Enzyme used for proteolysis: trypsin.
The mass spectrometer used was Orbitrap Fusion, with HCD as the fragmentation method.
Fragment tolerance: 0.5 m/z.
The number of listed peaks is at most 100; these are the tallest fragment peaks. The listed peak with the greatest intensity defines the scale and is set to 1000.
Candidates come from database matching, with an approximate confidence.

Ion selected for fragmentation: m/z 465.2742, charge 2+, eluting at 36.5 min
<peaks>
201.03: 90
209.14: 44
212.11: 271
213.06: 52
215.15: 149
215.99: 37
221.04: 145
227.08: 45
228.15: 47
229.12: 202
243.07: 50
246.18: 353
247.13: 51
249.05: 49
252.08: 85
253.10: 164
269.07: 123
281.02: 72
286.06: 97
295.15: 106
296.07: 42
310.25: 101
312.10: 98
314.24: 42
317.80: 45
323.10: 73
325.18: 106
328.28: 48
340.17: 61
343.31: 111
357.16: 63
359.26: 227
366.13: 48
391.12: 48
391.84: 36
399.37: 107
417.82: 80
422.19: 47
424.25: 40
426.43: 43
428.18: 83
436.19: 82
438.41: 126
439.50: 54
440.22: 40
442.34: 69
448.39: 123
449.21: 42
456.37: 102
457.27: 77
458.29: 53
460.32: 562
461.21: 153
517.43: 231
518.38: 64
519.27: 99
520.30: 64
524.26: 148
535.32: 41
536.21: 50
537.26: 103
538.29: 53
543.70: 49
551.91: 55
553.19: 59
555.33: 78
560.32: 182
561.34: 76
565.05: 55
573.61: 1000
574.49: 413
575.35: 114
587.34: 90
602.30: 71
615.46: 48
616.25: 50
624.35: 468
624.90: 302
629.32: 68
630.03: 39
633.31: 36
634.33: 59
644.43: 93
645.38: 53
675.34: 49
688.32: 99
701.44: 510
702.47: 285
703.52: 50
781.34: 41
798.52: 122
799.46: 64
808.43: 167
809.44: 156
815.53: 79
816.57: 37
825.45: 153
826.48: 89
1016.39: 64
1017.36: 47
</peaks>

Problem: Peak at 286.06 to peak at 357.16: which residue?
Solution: gap=71.10; residue=alanine (A); residue mass=71.04

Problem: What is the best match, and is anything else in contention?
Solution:
  NNGAITLVK (0.99)

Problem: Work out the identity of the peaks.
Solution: 201.03 a2; 212.11 b2-NH3; 228.15 y2-H2O; 229.12 b2; 246.18 y2; 269.07 b3-NH3; 286.06 b3; 340.17 b4-NH3; 357.16 b4; 359.26 y3; 456.37 prec-H2O 2+; 460.32 y4; 461.21 y4 M+1; 553.19 b6-H2O; 555.33 y5-H2O; 573.61 y5; 574.49 y5 M+1; 644.43 y6; 701.44 y7; 702.47 y7 M+1; 798.52 y8-NH3; 799.46 y8-NH3 M+1; 815.53 y8; 816.57 y8 M+1

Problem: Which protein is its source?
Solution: Kinesin-like protein KIN-14A (KIN14A, Q9LX99), residues 702 to 710; number of other genes with the same peptide: 3.